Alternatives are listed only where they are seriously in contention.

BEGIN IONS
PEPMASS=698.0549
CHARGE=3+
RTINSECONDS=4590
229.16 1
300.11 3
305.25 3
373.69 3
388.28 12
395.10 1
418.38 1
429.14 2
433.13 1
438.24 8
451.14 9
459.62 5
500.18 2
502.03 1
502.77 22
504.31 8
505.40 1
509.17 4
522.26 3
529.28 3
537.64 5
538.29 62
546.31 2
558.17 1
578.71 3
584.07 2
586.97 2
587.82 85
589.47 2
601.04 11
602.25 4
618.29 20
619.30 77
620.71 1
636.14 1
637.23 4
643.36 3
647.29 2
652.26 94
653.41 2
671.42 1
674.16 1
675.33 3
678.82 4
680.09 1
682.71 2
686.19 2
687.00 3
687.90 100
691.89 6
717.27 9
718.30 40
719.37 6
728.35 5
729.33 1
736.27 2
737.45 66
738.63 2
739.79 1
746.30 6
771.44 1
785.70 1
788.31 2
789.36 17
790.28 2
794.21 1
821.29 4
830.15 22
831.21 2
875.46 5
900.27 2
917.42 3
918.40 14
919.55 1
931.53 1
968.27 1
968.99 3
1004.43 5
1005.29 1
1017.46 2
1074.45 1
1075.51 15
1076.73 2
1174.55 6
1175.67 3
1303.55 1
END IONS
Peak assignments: 451.14 is y_1, 522.26 is y_2, 619.30 is y_3, 718.30 is y_4, 789.36 is y_5, 918.40 is y_6, 459.62 is y_6++, 1017.46 is y_7, 509.17 is y_7++, 675.33 is b_3, 746.30 is b_4, 875.46 is b_5, 438.24 is b_5++, 1004.43 is b_6, 502.77 is b_6++, 1075.51 is b_7, 538.29 is b_7++, 1174.55 is b_8, 587.82 is b_8++, 1303.55 is b_9, 652.26 is b_9++, 687.90 is b_10++, 737.45 is b_11++, 821.29 is b_13++, 504.31 is y_2-H2O, 578.71 is b_8-H2O++, 643.36 is b_9-H2O++, 678.82 is b_10-H2O++, 647.29 is a_3, 505.40 is y_2-H2O M+1, 719.37 is y_4 M+1, 790.28 is y_5 M+1, 919.55 is y_6 M+1, 1005.29 is b_6 M+1, 1175.67 is b_8 M+1
Possible sequences:
* [+304.2071]-LQEAEEAVEAVN[-17.0265]AK[+304.2071] - 75%
Precursor neutral mass: 2091.143 Da

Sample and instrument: The sample under study is from Homo sapiens. Proteins were subjected to digestion with trypsin. How were the spectra acquired? On Orbitrap Fusion Lumos, using CID. The fragment scans are low resolution (about ±0.5 m/z).